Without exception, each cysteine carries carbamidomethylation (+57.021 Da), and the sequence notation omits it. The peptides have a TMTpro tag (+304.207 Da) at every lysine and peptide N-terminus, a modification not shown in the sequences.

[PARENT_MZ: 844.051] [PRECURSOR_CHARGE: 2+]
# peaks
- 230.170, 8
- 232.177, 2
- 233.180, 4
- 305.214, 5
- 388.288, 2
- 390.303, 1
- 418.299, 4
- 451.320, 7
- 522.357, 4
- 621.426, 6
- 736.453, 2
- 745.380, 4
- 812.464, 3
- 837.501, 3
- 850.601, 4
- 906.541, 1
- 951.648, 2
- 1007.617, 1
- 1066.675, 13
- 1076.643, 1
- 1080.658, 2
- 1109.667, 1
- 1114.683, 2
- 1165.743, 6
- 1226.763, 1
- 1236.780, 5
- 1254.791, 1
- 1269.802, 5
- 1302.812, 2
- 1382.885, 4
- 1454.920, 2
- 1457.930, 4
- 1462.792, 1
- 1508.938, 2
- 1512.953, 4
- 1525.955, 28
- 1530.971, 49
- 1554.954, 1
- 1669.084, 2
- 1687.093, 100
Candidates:
1. LKTDVAK - confident
Mods: only the fixed ones
Molecular formula: C58[13C]21H138N12[15N]6O20
Explained intensity: 56%
Backbone bonds with an ion: 6 of 6
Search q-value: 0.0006
Species: Python bivittatus
Measured neutral mass: 1686.087 Da
Interpreted peaks:
451.32	y1
522.36	y2
621.43	y3
736.45	y4
837.50	y5
1269.80	y6
418.30	b1
850.60	b2
951.65	b3
1066.68	b4
1165.74	b5
1236.78	b6
390.30	a1
1687.09	p
305.21	whole tag

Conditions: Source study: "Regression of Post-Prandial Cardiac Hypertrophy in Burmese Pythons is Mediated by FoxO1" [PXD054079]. The sample was obtained from Python bivittatus. Recorded for this sample: material: heart ventricle tissue; mixed: pooled feeding timepoints (TMT multiplex). Digestion was done with trypsin. Source instrument: Q Exactive HF-X. These are deconvoluted peaks, so an ion of higher charge, the precursor included, can appear at its 1+ m/z.